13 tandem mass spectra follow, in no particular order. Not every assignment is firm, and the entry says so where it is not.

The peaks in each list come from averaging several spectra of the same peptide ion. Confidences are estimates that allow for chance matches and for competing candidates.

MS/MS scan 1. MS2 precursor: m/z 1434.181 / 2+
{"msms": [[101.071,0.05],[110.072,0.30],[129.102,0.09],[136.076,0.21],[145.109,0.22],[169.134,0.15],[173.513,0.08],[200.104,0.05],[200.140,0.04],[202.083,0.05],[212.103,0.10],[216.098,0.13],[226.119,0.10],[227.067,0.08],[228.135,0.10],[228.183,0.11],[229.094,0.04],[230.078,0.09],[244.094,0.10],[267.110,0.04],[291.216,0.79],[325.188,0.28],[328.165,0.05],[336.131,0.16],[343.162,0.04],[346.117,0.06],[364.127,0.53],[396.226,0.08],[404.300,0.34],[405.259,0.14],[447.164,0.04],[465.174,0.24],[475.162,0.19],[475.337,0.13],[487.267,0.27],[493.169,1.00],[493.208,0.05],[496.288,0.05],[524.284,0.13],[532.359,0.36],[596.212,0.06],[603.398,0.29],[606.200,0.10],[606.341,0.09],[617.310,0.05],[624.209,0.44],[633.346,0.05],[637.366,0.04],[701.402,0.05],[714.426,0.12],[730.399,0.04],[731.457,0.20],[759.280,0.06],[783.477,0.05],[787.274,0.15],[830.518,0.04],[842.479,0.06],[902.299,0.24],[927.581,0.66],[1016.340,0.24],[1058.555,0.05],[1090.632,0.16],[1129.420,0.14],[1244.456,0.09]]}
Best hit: [iTRAQ4plex]-INDELLTDQGPNEDT[Phospho]LLENNNK[iTRAQ4plex], probability 0.75 / [iTRAQ4plex]-INDELLT[Phospho]DQGPNEDTLLENNNK[iTRAQ4plex], probability 0.15
Same sequence; the site is what is uncertain.
Peak labels for the first candidate: 101.071 is imm Q, 145.109 is cleaved tag, 291.216 is y1, 405.259 is y2, 487.267 is b3, 633.346 is y4, 842.479 is b6, 1058.555 is b8

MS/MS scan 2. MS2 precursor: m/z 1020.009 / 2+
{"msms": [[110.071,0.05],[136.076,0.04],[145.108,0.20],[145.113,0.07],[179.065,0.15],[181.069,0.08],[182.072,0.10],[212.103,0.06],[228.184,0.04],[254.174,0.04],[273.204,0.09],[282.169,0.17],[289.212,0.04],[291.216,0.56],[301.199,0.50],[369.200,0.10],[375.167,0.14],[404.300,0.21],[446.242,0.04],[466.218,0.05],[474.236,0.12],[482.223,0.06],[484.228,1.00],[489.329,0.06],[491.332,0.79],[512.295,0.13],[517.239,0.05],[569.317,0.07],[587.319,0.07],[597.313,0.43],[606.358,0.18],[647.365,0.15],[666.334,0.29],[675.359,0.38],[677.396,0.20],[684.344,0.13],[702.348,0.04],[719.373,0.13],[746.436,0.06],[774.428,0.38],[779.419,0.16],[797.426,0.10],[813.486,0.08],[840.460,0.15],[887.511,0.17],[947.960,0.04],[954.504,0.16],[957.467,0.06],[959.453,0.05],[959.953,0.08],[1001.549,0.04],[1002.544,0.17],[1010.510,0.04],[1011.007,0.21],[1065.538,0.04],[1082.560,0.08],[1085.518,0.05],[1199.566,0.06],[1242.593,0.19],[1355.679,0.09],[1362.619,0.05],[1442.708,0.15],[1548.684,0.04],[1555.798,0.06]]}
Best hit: [iTRAQ4plex]-HSDISLC[Carbamidomethyl]QNYADSLK[iTRAQ4plex], probability 0.99
Modified residues: an iTRAQ 4-plex tag on the N-terminus, carbamidomethylation on C7 and an iTRAQ 4-plex tag on K15
Formula: C81[13C]6H139N23[15N]2O29S
Peak labels: 110.071 is imm H, 136.076 is imm Y, 145.108 is cleaved tag, 254.174 is a1, 273.204 is y1-H2O, 282.169 is b1, 291.216 is y1, 369.200 is b2, 404.300 is y2, 466.218 is b3-H2O, 474.236 is int. ISLC[Carbamidomethyl], 484.228 is b3, 491.332 is y3, 569.317 is a4, 597.313 is b4, 606.358 is y4, 666.334 is b5-H2O, 677.396 is y5, 684.344 is b5, 779.419 is b6-H2O, 797.426 is b6, 840.460 is y6, 954.504 is y7, 957.467 is b7, 1011.007 is p-H2O 2+, 1065.538 is y8-NH3, 1082.560 is y8, 1085.518 is b8, 1199.566 is b9, 1242.593 is y9, 1355.679 is y10, 1362.619 is b10, 1442.708 is y11, 1548.684 is b12, 1555.798 is y12

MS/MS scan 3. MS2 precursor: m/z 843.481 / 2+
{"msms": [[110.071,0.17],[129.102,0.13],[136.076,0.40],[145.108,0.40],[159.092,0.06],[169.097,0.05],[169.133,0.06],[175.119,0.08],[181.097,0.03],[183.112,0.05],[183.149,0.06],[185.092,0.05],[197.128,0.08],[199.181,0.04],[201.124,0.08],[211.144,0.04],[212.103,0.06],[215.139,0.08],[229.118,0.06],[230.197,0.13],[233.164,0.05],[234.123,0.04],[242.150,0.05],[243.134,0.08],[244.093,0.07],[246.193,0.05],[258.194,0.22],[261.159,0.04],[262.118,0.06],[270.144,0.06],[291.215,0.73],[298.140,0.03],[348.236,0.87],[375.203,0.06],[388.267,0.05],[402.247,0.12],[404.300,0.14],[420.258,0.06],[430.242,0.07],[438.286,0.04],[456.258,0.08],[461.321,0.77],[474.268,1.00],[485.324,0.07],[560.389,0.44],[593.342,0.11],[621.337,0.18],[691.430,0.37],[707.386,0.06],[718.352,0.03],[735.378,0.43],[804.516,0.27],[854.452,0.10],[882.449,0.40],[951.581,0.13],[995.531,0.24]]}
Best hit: [iTRAQ4plex]-LTDFNFLMVLGK[iTRAQ4plex], probability 0.99
Modified residues: an iTRAQ 4-plex tag on the N-terminus and an iTRAQ 4-plex tag on K12
Formula: C74[13C]6H128N16[15N]2O19S
Peak labels: 145.108 is cleaved tag, 230.197 is a1, 233.164 is int. FL-CO, 234.123 is int. FN-CO, 258.194 is b1, 261.159 is int. FL, 262.118 is int. FN, 291.215 is y1, 348.236 is y2, 375.203 is int. NFL, 456.258 is b3-H2O, 461.321 is y3, 474.268 is b3, 560.389 is y4, 593.342 is a4, 621.337 is b4, 691.430 is y5, 707.386 is a5, 718.352 is b5-NH3, 735.378 is b5, 804.516 is y6, 854.452 is a6, 882.449 is b6, 951.581 is y7, 995.531 is b7

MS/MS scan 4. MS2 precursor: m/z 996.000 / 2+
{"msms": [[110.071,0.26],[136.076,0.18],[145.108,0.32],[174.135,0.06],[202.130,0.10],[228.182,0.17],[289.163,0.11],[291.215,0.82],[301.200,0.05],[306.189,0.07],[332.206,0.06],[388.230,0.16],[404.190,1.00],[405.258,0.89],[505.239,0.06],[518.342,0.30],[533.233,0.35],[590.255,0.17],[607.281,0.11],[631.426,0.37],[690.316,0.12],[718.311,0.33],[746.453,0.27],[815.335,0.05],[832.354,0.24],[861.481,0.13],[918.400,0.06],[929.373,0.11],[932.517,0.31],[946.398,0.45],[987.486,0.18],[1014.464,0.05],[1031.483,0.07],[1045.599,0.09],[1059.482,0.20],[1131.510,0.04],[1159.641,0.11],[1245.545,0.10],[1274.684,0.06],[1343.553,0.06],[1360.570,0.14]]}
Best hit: [iTRAQ4plex]-GSDEGQNNIADDLINK[iTRAQ4plex], probability 0.99
Modified residues: an iTRAQ 4-plex tag on the N-terminus and an iTRAQ 4-plex tag on K16
Formula: C76[13C]6H135N23[15N]2O32
Peak labels: 145.108 is cleaved tag, 174.135 is a1, 202.130 is b1, 289.163 is b2, 291.215 is y1, 388.230 is y2-NH3, 404.190 is b3, 405.258 is y2, 505.239 is a4, 518.342 is y3, 533.233 is b4, 590.255 is b5, 631.426 is y4, 690.316 is a6, 718.311 is b6, 746.453 is y5, 815.335 is b7-NH3, 832.354 is b7, 861.481 is y6, 918.400 is a8, 929.373 is b8-NH3, 932.517 is y7, 946.398 is b8, 987.486 is p-NH3 2+, 1031.483 is a9, 1045.599 is y8, 1059.482 is b9, 1159.641 is y9, 1245.545 is b11, 1343.553 is b12-NH3, 1360.570 is b12

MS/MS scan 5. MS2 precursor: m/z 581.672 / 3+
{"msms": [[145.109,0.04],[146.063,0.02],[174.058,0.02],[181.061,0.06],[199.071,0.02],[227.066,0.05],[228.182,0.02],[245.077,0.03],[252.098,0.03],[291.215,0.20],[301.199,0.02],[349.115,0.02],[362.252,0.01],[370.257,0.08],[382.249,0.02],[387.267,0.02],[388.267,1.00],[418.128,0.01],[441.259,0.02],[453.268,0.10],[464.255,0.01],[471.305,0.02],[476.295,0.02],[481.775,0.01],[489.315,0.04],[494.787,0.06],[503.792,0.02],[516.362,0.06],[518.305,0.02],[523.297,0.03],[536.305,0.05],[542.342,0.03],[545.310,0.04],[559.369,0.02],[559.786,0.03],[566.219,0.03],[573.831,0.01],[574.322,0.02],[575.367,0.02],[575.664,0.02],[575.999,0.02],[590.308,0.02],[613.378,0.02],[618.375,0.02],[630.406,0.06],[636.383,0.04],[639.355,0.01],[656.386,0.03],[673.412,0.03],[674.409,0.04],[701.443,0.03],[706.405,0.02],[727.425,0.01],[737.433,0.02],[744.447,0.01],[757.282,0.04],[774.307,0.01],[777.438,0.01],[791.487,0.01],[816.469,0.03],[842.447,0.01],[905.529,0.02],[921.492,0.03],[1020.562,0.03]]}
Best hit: [iTRAQ4plex]-K[iTRAQ4plex]STSVNTTFTPK[iTRAQ4plex], probability 0.99
Modified residues: an iTRAQ 4-plex tag on the N-terminus, an iTRAQ 4-plex tag on K1 and an iTRAQ 4-plex tag on K12
Formula: C69[13C]9H131N18[15N]3O23
Peak labels: 145.109 is cleaved tag, 291.215 is y1, 370.257 is y2-H2O, 388.267 is y2, 453.268 is b6 2+, 471.305 is y3-H2O, 489.315 is y3, 494.787 is b7-H2O 2+, 503.792 is b7 2+, 545.310 is b8-H2O 2+, 575.664 is p-H2O 3+, 575.999 is p-NH3 3+, 618.375 is y4-H2O, 636.383 is y4, 674.409 is b4-H2O, 737.433 is y5, 791.487 is b5, 905.529 is b6

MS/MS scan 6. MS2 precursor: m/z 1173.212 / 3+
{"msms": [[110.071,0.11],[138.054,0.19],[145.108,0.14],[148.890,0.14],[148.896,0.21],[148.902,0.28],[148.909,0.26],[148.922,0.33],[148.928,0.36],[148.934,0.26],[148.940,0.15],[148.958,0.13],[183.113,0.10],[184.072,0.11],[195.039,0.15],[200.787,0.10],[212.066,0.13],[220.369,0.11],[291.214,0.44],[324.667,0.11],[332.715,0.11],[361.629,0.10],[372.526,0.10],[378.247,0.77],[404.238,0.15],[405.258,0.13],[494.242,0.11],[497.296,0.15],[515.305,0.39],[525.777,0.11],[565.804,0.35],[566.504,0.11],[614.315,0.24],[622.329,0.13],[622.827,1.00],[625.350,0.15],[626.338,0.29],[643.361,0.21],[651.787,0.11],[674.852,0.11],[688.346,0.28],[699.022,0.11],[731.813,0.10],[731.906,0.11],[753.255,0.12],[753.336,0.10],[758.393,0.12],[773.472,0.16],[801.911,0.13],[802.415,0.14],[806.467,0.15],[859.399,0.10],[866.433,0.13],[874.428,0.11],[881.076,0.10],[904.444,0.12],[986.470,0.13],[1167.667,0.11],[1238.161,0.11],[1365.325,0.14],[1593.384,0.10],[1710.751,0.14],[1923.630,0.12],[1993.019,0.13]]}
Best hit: [iTRAQ4plex]-INK[iTRAQ4plex]EQNDNMLNENNNIDDDNNDQHSK[iTRAQ4plex], probability 0.90
Modified residues: an iTRAQ 4-plex tag on the N-terminus, an iTRAQ 4-plex tag on K3 and an iTRAQ 4-plex tag on K26
Formula: C132[13C]9H225N44[15N]3O56S
Peak labels: 110.071 is imm H, 145.108 is cleaved tag, 291.214 is y1, 378.247 is y2, 497.296 is y3-H2O, 515.305 is y3, 565.804 is b7 2+, 614.315 is b8-NH3 2+, 622.827 is b8 2+, 625.350 is y4-H2O, 626.338 is y4-NH3, 643.361 is y4, 688.346 is b9 2+, 758.393 is y5, 773.472 is b4, 801.911 is b11 2+, 802.415 is b11 2+ isotope, 866.433 is b12 2+, 986.470 is y7

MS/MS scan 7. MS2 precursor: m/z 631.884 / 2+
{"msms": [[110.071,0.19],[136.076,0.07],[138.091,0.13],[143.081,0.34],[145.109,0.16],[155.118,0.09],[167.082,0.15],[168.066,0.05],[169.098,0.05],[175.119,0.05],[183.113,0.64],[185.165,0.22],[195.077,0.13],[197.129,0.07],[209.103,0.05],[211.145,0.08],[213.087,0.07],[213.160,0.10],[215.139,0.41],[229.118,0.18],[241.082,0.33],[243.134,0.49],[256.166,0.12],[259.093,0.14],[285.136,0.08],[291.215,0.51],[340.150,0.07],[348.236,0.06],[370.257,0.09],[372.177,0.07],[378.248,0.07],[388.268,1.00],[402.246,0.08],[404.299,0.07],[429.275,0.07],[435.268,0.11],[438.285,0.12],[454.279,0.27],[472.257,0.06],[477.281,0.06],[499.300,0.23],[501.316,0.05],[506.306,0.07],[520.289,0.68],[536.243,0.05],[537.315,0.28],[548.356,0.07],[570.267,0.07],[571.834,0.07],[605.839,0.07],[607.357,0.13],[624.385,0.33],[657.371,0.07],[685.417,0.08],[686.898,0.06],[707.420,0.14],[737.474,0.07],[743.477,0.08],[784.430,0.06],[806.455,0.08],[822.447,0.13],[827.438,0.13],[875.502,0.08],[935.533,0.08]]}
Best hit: [iTRAQ4plex]-LFDIIEPK[iTRAQ4plex], probability 0.90
Modified residues: an iTRAQ 4-plex tag on the N-terminus and an iTRAQ 4-plex tag on K8
Formula: C55[13C]6H99N11[15N]2O15
Peak labels: 145.109 is cleaved tag, 291.215 is y1, 370.257 is y2-H2O, 388.268 is y2, 499.300 is y3-H2O, 520.289 is b3, 743.477 is y5, 875.502 is b6

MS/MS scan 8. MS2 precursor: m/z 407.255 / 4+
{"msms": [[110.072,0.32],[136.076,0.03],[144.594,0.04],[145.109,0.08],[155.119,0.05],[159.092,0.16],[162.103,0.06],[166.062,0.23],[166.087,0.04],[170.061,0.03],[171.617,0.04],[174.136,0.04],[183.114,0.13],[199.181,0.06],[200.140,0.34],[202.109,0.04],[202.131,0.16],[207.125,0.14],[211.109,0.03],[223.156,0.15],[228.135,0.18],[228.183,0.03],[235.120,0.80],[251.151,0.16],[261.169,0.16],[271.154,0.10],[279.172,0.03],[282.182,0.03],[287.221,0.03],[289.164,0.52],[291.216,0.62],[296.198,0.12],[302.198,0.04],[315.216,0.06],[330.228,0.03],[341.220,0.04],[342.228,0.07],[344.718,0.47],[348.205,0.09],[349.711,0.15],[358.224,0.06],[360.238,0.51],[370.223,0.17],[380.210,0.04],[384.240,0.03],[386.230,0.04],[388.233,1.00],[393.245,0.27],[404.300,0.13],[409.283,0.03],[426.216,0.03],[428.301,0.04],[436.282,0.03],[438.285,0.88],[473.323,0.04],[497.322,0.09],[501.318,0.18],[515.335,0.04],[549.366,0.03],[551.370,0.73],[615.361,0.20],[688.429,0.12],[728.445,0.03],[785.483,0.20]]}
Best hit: [iTRAQ4plex]-GSVLNLIPHLFK[iTRAQ4plex], probability 0.99
Modified residues: an iTRAQ 4-plex tag on the N-terminus and an iTRAQ 4-plex tag on K12
Formula: C72[13C]6H128N18[15N]2O17
Peak labels: 110.072 is imm H, 145.109 is cleaved tag, 174.136 is a1, 200.140 is int. LN-CO, 202.131 is b1, 207.125 is int. PH-CO, 223.156 is int. HL-CO, 228.135 is int. LN, 235.120 is int. PH, 251.151 is int. HL, 261.169 is a2, 271.154 is b2-H2O, 289.164 is b2, 291.216 is y1, 341.220 is int. LNL, 344.718 is y4 2+, 348.205 is int. IPH, 360.238 is a3, 370.223 is b3-H2O, 388.233 is b3, 393.245 is y5 2+, 438.285 is y2, 473.323 is a4, 501.318 is b4, 551.370 is y3, 615.361 is b5, 688.429 is y4, 728.445 is b6, 785.483 is y5

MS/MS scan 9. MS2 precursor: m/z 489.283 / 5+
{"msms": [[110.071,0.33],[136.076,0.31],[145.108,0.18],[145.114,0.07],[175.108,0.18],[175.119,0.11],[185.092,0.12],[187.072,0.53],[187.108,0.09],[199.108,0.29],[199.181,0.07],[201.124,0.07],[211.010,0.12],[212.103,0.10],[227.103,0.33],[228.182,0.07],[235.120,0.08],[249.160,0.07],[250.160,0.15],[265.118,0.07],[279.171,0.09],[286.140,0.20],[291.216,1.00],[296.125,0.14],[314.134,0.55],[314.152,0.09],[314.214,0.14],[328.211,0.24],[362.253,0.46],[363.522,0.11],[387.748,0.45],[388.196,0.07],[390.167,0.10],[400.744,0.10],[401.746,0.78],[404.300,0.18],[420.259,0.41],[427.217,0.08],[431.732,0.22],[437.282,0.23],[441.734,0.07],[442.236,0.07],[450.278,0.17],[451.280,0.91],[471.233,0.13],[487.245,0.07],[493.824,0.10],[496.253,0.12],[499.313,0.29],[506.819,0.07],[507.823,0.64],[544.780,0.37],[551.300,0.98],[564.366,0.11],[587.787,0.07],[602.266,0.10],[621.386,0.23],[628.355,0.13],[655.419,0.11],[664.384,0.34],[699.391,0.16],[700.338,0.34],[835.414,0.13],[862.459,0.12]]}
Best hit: [iTRAQ4plex]-K[iTRAQ4plex]THFVLLNIPEYAEHAK[iTRAQ4plex], probability 0.99
Modified residues: an iTRAQ 4-plex tag on the N-terminus, an iTRAQ 4-plex tag on K1 and an iTRAQ 4-plex tag on K17
Formula: C106[13C]9H180N27[15N]3O28
Peak labels: 110.071 is imm H, 136.076 is imm Y, 145.108 is cleaved tag, 199.108 is int. PE-CO, 227.103 is int. PE, 250.160 is y3 2+, 291.216 is y1, 328.211 is b3 2+, 362.253 is y2, 363.522 is y8 3+, 390.167 is int. PEY, 401.746 is b4 2+, 431.732 is y6 2+, 451.280 is b5 2+, 487.245 is y7-H2O 2+, 496.253 is y7 2+, 499.313 is y3, 507.823 is b6 2+, 544.780 is y8 2+, 564.366 is b7 2+, 621.386 is b8 2+, 628.355 is y4, 655.419 is b3, 699.391 is y5, 862.459 is y6

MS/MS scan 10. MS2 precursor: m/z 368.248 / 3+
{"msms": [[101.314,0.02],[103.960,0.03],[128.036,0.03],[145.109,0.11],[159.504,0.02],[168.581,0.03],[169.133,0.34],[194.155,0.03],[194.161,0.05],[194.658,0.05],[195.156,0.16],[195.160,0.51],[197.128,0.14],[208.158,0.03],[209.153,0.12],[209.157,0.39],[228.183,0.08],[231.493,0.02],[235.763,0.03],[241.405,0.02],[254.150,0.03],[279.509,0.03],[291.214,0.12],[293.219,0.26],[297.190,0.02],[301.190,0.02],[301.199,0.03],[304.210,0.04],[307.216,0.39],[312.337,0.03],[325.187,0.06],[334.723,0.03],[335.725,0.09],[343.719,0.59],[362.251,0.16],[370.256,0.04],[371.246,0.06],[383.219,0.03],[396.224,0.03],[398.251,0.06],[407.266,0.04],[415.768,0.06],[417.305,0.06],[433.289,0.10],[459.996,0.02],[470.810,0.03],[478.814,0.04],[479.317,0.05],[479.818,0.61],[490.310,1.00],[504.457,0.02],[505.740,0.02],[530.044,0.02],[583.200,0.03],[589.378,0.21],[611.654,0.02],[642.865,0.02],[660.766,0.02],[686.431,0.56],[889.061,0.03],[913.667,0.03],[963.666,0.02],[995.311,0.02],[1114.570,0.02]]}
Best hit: [iTRAQ4plex]-K[iTRAQ4plex]PVGAAK[iTRAQ4plex], probability 0.99
Modified residues: an iTRAQ 4-plex tag on the N-terminus, an iTRAQ 4-plex tag on K1 and an iTRAQ 4-plex tag on K7
Formula: C42[13C]9H91N12[15N]3O11
Peak labels: 145.109 is cleaved tag, 197.128 is y5 3+, 209.157 is b1 2+, 254.150 is int. PVG, 291.214 is y1, 307.216 is b3 2+, 325.187 is int. PVGA, 335.725 is b4 2+, 343.719 is y6 2+, 362.251 is y2, 371.246 is b5 2+, 396.224 is int. PVGAA, 398.251 is b6-NH3 2+, 417.305 is b1, 433.289 is y3, 490.310 is y4, 589.378 is y5, 686.431 is y6

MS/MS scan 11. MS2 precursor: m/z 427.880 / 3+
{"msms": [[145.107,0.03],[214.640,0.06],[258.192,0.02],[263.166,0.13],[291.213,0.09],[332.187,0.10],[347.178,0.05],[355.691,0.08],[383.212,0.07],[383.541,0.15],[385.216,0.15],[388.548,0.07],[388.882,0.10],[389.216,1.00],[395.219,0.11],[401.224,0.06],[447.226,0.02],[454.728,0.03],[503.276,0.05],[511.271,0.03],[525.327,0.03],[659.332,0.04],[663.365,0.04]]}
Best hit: [iTRAQ4plex]-IMNSS[Phospho]PHK[iTRAQ4plex], probability 0.80 / [iTRAQ4plex]-IMNS[Phospho]SPHK[iTRAQ4plex], probability 0.15
Same sequence; the site is what is uncertain.
Peak labels for the first candidate: 145.107 is cleaved tag, 214.640 is y2 2+, 258.192 is b1, 263.166 is y3 2+, 291.213 is y1, 395.219 is p-H3PO4 3+, 447.226 is b7-H3PO4 2+, 503.276 is b3, 525.327 is y3, 659.332 is b5-H3PO4

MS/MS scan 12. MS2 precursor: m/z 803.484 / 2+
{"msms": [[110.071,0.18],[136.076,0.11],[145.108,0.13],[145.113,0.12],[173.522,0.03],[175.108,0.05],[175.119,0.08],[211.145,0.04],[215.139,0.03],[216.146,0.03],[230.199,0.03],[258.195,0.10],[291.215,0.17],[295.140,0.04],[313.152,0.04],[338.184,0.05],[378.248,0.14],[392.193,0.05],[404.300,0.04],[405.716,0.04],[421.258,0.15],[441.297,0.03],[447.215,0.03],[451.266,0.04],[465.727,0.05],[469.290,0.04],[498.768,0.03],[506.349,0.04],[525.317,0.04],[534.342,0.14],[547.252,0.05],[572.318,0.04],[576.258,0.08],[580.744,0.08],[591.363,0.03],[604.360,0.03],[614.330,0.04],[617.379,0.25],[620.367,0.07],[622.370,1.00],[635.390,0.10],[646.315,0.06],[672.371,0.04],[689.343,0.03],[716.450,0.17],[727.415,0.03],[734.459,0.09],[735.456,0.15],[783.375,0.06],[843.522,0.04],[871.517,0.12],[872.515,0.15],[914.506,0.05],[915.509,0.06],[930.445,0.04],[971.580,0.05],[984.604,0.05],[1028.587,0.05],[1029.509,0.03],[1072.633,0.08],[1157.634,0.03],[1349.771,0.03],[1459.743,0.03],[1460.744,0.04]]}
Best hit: [iTRAQ4plex]-IYITVHIPFSK[iTRAQ4plex], probability 0.99
Modified residues: an iTRAQ 4-plex tag on the N-terminus and an iTRAQ 4-plex tag on K11
Formula: C73[13C]6H124N16[15N]2O17
Peak labels: 110.071 is imm H, 136.076 is imm Y, 145.108 is cleaved tag, 211.145 is int. IP, 215.139 is int. IT, 230.199 is a1, 258.195 is b1, 291.215 is y1, 338.184 is int. TVH, 378.248 is y2, 421.258 is b2, 451.266 is int. ITVH, 506.349 is a3, 525.317 is y3, 534.342 is b3, 604.360 is y4-H2O, 617.379 is b4-H2O, 622.370 is y4, 635.390 is b4, 716.450 is b5-H2O, 734.459 is b5, 735.456 is y5, 843.522 is a6, 871.517 is b6, 872.515 is y6, 971.580 is y7, 984.604 is b7, 1072.633 is y8

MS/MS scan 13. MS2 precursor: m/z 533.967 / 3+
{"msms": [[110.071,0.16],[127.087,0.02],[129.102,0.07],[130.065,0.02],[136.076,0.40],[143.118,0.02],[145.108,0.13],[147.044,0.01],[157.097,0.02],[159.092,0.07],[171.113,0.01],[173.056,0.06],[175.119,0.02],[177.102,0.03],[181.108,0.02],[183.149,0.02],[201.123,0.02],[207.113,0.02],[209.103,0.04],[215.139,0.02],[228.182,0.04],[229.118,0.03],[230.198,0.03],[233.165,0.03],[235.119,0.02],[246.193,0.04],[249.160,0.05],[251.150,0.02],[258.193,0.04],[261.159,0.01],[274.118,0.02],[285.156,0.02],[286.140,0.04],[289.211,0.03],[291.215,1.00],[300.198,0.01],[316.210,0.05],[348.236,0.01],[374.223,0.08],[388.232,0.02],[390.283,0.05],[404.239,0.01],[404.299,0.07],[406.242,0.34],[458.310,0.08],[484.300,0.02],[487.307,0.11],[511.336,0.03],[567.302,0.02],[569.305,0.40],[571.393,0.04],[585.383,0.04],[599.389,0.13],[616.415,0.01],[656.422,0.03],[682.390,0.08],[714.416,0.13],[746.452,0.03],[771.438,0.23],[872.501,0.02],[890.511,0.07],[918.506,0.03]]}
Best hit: [iTRAQ4plex]-LDLIDGFLYDK[iTRAQ4plex], probability 0.99
Modified residues: an iTRAQ 4-plex tag on the N-terminus and an iTRAQ 4-plex tag on K11
Formula: C70[13C]6H118N14[15N]2O21
Peak labels: 136.076 is imm Y, 145.108 is cleaved tag, 173.056 is int. DG, 201.123 is int. DL-CO, 229.118 is int. DL, 230.198 is a1, 233.165 is int. FL-CO, 258.193 is b1, 261.159 is int. FL, 285.156 is y3 2+, 286.140 is int. IDG, 291.215 is y1, 388.232 is y2-H2O, 406.242 is y2, 458.310 is a3, 569.305 is y3, 571.393 is a4, 599.389 is b4, 682.390 is y4, 714.416 is b5, 771.438 is b6, 890.511 is a7, 918.506 is b7

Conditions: The specimen is from Plasmodium falciparum. Fragmented by HCD.